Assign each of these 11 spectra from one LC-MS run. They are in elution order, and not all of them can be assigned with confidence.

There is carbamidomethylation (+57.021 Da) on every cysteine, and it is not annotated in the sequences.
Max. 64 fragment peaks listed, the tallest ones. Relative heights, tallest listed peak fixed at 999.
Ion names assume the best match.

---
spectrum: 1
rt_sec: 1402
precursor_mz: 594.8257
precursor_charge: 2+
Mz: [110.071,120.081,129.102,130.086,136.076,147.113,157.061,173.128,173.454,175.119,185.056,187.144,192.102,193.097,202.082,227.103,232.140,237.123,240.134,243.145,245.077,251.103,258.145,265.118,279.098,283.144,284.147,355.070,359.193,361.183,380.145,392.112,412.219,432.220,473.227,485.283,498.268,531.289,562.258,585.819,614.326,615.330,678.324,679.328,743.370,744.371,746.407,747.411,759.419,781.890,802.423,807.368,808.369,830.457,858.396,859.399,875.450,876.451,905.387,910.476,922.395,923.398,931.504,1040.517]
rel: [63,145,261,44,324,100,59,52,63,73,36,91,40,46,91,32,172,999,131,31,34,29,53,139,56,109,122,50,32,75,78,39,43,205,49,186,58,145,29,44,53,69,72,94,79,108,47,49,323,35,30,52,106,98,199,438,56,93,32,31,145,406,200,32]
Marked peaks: 175.119 y1, 240.134 b2-H2O, 258.145 b2, 359.193 b3, 412.219 b4-H2O, 585.819 precursor-H2O++, 759.419 y7, 830.457 y8, 931.504 y9
Proposed peptide: EKTAPMITAAR, 90%
Mass error: +3.0 ppm; Share of listed intensity explained: 14%; Backbone bonds with an ion: 4 of 10; Protein: HdrB-like C-terminal domain-containing protein (SMUL_1335, A0AA86ANA6); Protein positions: 14-24; Stretches of unproven order: E1-K2, P5-A10

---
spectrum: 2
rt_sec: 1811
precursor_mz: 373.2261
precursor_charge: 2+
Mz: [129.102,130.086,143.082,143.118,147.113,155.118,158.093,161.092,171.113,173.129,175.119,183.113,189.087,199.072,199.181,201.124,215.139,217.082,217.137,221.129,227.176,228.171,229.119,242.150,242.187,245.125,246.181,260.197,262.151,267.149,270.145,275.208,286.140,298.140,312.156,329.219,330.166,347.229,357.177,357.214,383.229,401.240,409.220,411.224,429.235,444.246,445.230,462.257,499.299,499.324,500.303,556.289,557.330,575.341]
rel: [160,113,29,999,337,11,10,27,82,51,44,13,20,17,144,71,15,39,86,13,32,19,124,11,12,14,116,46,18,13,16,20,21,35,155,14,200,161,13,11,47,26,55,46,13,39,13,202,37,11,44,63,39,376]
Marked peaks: 129.102 y1-H2O, 130.086 y1-NH3, 143.118 a2, 147.113 y1, 171.113 b2, 173.129 internal TV-CO, 183.113 internal TV-H2O, 189.087 internal DT-CO, 199.072 internal DT-H2O, 199.181 internal II-CO, 201.124 internal TV, 217.082 internal DT, 227.176 internal II, 228.171 y2-H2O, 229.119 internal ID, 246.181 y2, 312.156 internal IDT-H2O, 329.219 y3-H2O, 330.166 internal IDT, 347.229 y3, 429.235 internal IDTV, 444.246 y4-H2O, 445.230 y4-NH3, 462.257 y4, 557.330 y5-H2O, 575.341 y5
Proposed peptide: GIIDTVK, 99%
Mass error: -0.7 ppm; Share of listed intensity explained: 82%; Backbone bonds with an ion: 5 of 6; Stretches of unproven order: G1-I2

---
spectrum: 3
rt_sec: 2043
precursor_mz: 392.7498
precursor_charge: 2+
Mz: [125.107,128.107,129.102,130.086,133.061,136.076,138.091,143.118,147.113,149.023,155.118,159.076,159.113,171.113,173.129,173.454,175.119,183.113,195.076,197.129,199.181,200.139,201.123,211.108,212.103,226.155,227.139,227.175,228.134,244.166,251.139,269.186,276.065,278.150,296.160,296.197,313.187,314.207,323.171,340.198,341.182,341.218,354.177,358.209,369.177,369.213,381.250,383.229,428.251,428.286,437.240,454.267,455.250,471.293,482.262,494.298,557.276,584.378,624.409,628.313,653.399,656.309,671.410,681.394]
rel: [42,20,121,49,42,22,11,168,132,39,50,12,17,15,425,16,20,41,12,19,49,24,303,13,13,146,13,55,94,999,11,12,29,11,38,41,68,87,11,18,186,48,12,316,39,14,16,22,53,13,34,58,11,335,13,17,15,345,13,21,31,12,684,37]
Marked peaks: 129.102 y1-H2O, 130.086 y1-NH3, 147.113 y1, 173.129 a2, 183.113 b2-H2O, 199.181 internal IL-CO, 200.139 internal LN-CO, 201.123 b2, 212.103 internal NP, 226.155 y2-H2O, 227.139 y2-NH3, 227.175 internal IL, 228.134 internal LN, 244.166 y2, 296.197 b3-H2O, 314.207 b3, 340.198 y3-H2O, 341.182 y3-NH3, 341.218 internal ILN, 358.209 y3, 428.251 internal SILN, 454.267 y4-NH3, 471.293 y4, 584.378 y5, 653.399 y6-H2O, 671.410 y6
Proposed peptide: LSILNPK, 70% or LSLINPK, 30%

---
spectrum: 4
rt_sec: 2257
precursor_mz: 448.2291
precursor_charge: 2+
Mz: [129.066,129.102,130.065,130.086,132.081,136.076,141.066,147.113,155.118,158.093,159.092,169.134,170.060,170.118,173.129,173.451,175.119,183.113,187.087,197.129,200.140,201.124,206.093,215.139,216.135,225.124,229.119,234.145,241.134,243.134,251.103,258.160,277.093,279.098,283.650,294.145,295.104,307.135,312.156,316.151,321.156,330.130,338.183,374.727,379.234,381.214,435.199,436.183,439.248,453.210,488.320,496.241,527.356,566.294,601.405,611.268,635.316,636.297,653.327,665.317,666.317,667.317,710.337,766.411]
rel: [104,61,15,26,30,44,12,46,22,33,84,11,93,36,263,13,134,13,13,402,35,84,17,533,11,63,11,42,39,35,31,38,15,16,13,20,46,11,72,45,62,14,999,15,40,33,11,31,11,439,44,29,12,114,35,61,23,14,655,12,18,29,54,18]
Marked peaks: 136.076 Imm-Y, 158.093 y1-NH3, 173.129 internal IS-CO, 175.119 y1, 183.113 internal IS-H2O, 201.124 internal IS, 215.139 a2, 225.124 b2-H2O, 229.119 internal LD, 243.134 b2, 251.103 internal DY-CO, 279.098 internal DY, 283.650 y4++, 312.156 b3-H2O, 316.151 internal SLD, 321.156 y2-NH3, 338.183 y2, 435.199 y3-H2O, 436.183 y3-NH3, 453.210 y3, 566.294 y4, 635.316 y5-H2O, 636.297 y5-NH3, 653.327 y5, 766.411 y6
Proposed peptide: EISLDYR, 99%
Mass error: -1.2 ppm; Share of listed intensity explained: 69%; Backbone bonds with an ion: 6 of 6; Protein: Glucose-6-phosphate isomerase (pgi, A0AA86ALY4); Protein positions: 139-145; Stretches of unproven order: none
Probable second peptide in the scan: WVDDFSK, charge 2, m/z 448.71; its peaks: 147.113 y1, 234.145 y2, 381.214 y3, 496.241 y4, 611.268 y5, 710.337 y6

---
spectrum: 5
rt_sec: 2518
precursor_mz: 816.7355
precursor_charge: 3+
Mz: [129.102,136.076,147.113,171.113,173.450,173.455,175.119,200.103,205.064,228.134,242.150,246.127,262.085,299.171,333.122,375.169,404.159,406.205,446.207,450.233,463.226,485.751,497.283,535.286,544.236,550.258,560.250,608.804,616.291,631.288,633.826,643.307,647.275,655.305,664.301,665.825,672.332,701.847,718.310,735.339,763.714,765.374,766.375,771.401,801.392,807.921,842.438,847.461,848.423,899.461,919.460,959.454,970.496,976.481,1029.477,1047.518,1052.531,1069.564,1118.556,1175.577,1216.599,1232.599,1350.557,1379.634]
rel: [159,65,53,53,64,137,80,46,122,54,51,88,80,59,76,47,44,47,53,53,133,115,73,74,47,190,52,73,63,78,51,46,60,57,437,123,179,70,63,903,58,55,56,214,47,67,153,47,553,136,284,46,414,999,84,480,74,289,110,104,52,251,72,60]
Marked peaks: 171.113 internal VA, 175.119 y1, 200.103 internal AGA, 205.064 internal M[+15.9949]G, 228.134 internal VAG, 242.150 internal GAI, 262.085 internal M[+15.9949]GG, 299.171 internal IAN, 333.122 internal M[+15.9949]GGA, 375.169 internal GAVM[+15.9949], 406.205 y4, 450.233 b9++, 463.226 y5, 485.751 b10++, 535.286 b11++, 550.258 y6, 608.804 b12++, 647.275 y7-NH3, 655.305 b6-NH3, 664.301 y7, 665.825 b14++, 672.332 b6, 718.310 y8-NH3, 735.339 y8, 765.374 b17++, 766.375 y18-H2O++, 771.401 b7, 842.438 b8, 848.423 y9, 899.461 b9, 919.460 y10, 959.454 y11-NH3, 970.496 b10, 976.481 y11, 1047.518 y12, 1069.564 b11, 1118.556 y13, 1175.577 y14, 1216.599 b12, 1232.599 y15, 1379.634 y16
Proposed peptide: KSENNVVAGAVM[+15.9949]GGAAGAIANSGSSGR, 99%
Mass error: +1.0 ppm; Share of listed intensity explained: 82%; Backbone bonds with an ion: 19 of 26; Protein: TraT complement resistance protein (SMUL_0356, A0AA86ALC8); Protein positions: 98-124; Stretches of unproven order: K1-V6, S24-G26

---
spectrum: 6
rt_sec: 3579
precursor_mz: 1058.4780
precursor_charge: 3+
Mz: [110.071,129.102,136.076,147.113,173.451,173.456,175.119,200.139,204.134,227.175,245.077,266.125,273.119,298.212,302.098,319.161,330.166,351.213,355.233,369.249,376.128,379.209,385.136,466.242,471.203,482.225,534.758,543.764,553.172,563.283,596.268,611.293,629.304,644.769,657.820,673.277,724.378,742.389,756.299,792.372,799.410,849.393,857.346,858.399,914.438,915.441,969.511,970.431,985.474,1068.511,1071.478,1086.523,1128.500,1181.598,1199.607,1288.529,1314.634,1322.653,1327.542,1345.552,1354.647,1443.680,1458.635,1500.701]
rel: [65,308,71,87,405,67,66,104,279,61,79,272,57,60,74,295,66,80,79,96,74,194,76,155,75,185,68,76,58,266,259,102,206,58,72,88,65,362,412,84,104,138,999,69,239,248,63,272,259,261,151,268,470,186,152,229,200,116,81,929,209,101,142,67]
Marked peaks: 110.071 Imm-H, 129.102 y1-H2O, 136.076 Imm-Y, 147.113 y1, 204.134 y2, 245.077 internal DE, 266.125 b3, 273.119 internal GTN, 302.098 internal DEG, 319.161 y3, 330.166 internal TID, 351.213 a4, 376.128 internal TCN, 379.209 b4, 466.242 b5, 482.225 y4, 534.758 b11-H2O++, 543.764 b11++, 553.172 internal CNYD, 596.268 y5, 611.293 b6-H2O, 629.304 b6, 644.769 y11++, 657.820 b13++, 673.277 y12++, 724.378 b7-H2O, 742.389 b7, 756.299 y6, 792.372 b16-H2O++, 799.410 b8, 849.393 b17-H2O++, 857.346 y7, 858.399 b17++, 914.438 b9, 915.441 b9 13C, 970.431 y8, 985.474 b10, 1068.511 b11-H2O, 1071.478 y9, 1086.523 b11, 1128.500 y10, 1181.598 b12-H2O, 1199.607 b12, 1288.529 y11, 1314.634 b13, 1327.542 y12-H2O, 1345.552 y12, 1443.680 b14, 1458.635 y13, 1500.701 b15
Proposed peptide: AGHLSYLGDATIDEGTNIGCGTITCNYDGK, 99%
Mass error: +1.4 ppm; Share of listed intensity explained: 85%; Backbone bonds with an ion: 26 of 29; Protein: Bifunctional protein GlmU (glmU, A0AA86DXZ7); Protein positions: 335-364; Stretches of unproven order: A1-H3, T16-N17

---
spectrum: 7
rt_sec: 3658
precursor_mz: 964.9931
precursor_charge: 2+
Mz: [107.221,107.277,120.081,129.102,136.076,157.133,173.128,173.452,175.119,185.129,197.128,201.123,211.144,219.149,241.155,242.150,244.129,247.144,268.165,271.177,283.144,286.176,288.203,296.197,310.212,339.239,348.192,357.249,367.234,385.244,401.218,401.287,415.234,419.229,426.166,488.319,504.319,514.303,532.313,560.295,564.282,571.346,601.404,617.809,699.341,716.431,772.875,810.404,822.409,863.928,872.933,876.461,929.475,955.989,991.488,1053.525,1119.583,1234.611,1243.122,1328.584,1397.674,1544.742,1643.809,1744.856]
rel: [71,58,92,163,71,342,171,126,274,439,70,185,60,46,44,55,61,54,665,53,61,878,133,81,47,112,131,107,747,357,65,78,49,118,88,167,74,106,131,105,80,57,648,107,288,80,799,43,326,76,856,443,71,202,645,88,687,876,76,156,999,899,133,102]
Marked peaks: 120.081 Imm-F, 136.076 Imm-Y, 157.133 a2, 173.128 internal TV-CO, 175.119 y1, 185.129 b2, 201.123 internal TV, 219.149 internal VF-CO, 244.129 internal DK, 247.144 internal VF, 268.165 b3-H2O, 271.177 y2-NH3, 286.176 b3, 288.203 y2, 348.192 internal TVF, 357.249 a4, 367.234 b4-H2O, 385.244 b4, 401.287 y3, 426.166 internal FYD, 488.319 y4, 504.319 a5, 514.303 b5-H2O, 532.313 b5, 560.295 y9++, 601.404 y5, 617.809 y10++, 699.341 y11++, 716.431 y6, 772.875 y12++, 810.404 b7, 822.409 y13++, 863.928 y14-H2O++, 872.933 y14++, 876.461 y7, 929.475 y15++, 955.989 precursor-H2O++, 991.488 y8, 1053.525 b9, 1119.583 y9, 1234.611 y10, 1328.584 b11, 1397.674 y11, 1544.742 y12, 1643.809 y13, 1744.856 y14
Proposed peptide: AITVFYDKDCDLSIIR, 99%
Mass error: +0.2 ppm; Share of listed intensity explained: 91%; Backbone bonds with an ion: 15 of 15; Protein: Ketol-acid reductoisomerase (NADP(+)) (ilvC, A0AA86AKT8); Protein positions: 2-17; Stretches of unproven order: none

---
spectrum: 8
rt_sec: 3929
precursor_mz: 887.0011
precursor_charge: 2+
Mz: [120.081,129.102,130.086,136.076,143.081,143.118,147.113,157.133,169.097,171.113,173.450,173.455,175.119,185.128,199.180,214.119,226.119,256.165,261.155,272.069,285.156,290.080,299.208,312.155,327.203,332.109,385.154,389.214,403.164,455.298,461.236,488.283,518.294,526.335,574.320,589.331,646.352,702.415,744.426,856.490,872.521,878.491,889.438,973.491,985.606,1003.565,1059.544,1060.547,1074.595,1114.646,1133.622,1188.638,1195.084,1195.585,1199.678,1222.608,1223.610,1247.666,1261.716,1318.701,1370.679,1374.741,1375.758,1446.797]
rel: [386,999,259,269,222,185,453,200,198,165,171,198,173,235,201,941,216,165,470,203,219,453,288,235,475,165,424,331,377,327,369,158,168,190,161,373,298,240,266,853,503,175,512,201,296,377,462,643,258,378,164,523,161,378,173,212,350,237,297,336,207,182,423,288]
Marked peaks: no assignments
Proposed peptide: no reliable match
Seems to contain ions of: ECLFYGLGADGTVGANK, charge 2, m/z 886.42; its peaks: 147.113 y1, 261.155 y2, 290.080 b2, 389.214 y4, 403.164 b3, 488.283 y5, 589.331 y6, 646.352 y7, 889.438 y10, 1059.544 y12, 1222.608 y13

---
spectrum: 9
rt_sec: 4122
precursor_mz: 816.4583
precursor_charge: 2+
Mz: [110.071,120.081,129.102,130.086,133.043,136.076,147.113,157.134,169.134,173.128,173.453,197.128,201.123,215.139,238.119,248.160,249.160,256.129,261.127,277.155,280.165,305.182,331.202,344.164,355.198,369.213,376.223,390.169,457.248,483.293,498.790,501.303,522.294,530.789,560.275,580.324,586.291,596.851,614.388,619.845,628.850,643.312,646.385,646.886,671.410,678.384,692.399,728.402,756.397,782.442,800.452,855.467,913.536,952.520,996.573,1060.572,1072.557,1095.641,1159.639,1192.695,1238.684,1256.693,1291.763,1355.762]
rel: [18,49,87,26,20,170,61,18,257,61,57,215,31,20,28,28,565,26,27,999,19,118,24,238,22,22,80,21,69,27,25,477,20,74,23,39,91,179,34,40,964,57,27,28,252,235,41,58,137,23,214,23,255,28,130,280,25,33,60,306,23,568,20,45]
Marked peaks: 129.102 y1-H2O, 130.086 y1-NH3, 136.076 Imm-Y, 147.113 y1, 169.134 internal VP-CO, 197.128 internal VP, 248.160 y2, 249.160 a2, 261.127 internal M[+15.9949]L, 277.155 b2, 305.182 y3, 344.164 internal PVM[+15.9949], 355.198 internal PVGT, 376.223 b3, 390.169 internal M[+15.9949]LE, 457.248 internal PVM[+15.9949]L, 483.293 y5-H2O, 498.790 y10-CH4SO++, 501.303 y5, 530.789 y10++, 580.324 y11++, 586.291 internal PVM[+15.9949]LE, 596.851 y12-CH4SO++, 614.388 y6, 619.845 y12-H2O++, 628.850 y12++, 643.312 internal PVM[+15.9949]LEG, 646.385 y13-CH4SO++, 646.886 y13-CH4SO++ 13C, 671.410 y7, 678.384 y13++, 782.442 y8-H2O, 800.452 y8, 913.536 y9, 996.573 y10-CH4SO, 1060.572 y10, 1095.641 y11-CH4SO, 1159.639 y11, 1192.695 y12-CH4SO, 1238.684 y12-H2O, 1256.693 y12, 1291.763 y13-CH4SO, 1355.762 y13
Proposed peptide: YLVPVM[+15.9949]LEGLPVGTK, 99%
Mass error: +1.0 ppm; Share of listed intensity explained: 91%; Backbone bonds with an ion: 12 of 14; Protein: Large ribosomal subunit protein bL25 (rplY, A0AA86AL29); Protein positions: 98-112; Stretches of unproven order: Y1-L2, P11-V12

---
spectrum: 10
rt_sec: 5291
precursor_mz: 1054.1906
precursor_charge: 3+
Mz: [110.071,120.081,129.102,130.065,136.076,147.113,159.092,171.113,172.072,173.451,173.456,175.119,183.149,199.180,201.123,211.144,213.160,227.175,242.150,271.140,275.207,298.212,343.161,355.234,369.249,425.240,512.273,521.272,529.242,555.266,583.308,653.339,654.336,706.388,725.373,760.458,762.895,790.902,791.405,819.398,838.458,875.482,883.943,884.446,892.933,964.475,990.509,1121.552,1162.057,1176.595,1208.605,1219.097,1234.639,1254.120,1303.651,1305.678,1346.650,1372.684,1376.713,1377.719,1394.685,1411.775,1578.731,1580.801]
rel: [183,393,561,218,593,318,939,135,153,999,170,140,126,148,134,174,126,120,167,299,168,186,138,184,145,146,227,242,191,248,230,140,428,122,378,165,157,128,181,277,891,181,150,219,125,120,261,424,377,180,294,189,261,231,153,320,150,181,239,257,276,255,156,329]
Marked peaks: 110.071 Imm-H, 120.081 Imm-F, 129.102 y1-H2O, 147.113 y1, 159.092 Imm-W, 171.113 internal VA, 172.072 b2, 183.149 internal LP-CO, 211.144 internal LP, 271.140 b3, 275.207 y2, 555.266 b5, 653.339 y11++, 654.336 b6, 725.373 b7, 760.458 y6, 819.398 b15++, 838.458 b8, 875.482 y7, 883.943 y15++, 884.446 y15++ 13C, 892.933 b16++, 990.509 y8, 1121.552 y9, 1162.057 y20++, 1208.605 b12, 1234.639 y10, 1254.120 y22++, 1303.651 y23++, 1305.678 y11, 1376.713 y12, 1377.719 y12 13C, 1394.685 b13, 1580.801 y14
Proposed peptide: NGVFHVALPTDGWWGFAALMDDDEKIKK, 99%
Mass error: +0.4 ppm; Share of listed intensity explained: 61%; Backbone bonds with an ion: 19 of 27; Protein: Periplasmic component of nickel/cobalt ECF transporter, NikK (SMUL_1631, A0AA86AMC1); Protein positions: 200-227; Stretches of unproven order: N1-G2, F4-H5, P9-G12, D23-I26

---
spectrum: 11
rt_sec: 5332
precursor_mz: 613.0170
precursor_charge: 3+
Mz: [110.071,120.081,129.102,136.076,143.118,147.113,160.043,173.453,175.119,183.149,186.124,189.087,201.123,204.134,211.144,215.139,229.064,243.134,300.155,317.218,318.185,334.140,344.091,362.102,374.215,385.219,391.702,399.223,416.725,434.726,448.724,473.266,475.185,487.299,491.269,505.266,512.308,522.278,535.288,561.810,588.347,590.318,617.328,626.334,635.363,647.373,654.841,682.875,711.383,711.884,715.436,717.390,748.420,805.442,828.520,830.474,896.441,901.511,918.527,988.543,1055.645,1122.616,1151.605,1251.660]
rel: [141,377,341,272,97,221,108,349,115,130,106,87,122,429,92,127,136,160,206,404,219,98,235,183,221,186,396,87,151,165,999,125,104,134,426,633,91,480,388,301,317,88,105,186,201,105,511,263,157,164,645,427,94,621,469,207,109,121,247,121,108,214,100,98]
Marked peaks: 110.071 Imm-H, 129.102 y1-H2O, 147.113 y1, 186.124 y2-H2O, 204.134 y2, 215.139 internal EL-CO, 243.134 internal EL, 300.155 internal IGE, 317.218 y3, 318.185 b5++, 385.219 b3, 391.702 b6++, 399.223 internal GELV, 448.724 b7++, 505.266 b8++, 522.278 b4, 561.810 b9++, 590.318 b10++, 635.363 b5, 654.841 b11++, 711.383 b12++, 711.884 b12++ 13C, 715.436 y7, 828.520 y8, 896.441 b7, 1055.645 y10, 1122.616 b9
Proposed peptide: RLDHLM[+15.9949]NLIGELVLGK, 99%
Mass error: +0.0 ppm; Share of listed intensity explained: 53%; Backbone bonds with an ion: 13 of 15; Stretches of unproven order: R1-D3

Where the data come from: The study's record names Sulfurospirillum multivorans and Sulfurospirillum cavolei NBRC 109482. Proteomics of Sulfurospirillum multivorans and Sulfurospirillum cavolei to study fermentative hydrogen production. Cells were grown on pyruvate alone (fermentation) or pyruvate with fumarate as electron acceptor (respiration), and their proteomes were compared to identify the hydrogenase and enzymes involved in fermentation. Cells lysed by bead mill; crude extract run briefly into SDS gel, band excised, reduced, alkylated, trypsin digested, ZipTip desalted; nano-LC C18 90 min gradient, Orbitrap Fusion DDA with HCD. Recorded for this sample: material: cells; extract: crude extract, short SDS gel cleanup. The sample was digested using trypsin. The measurements used Orbitrap Fusion as the mass spectrometer and HCD for fragmentation.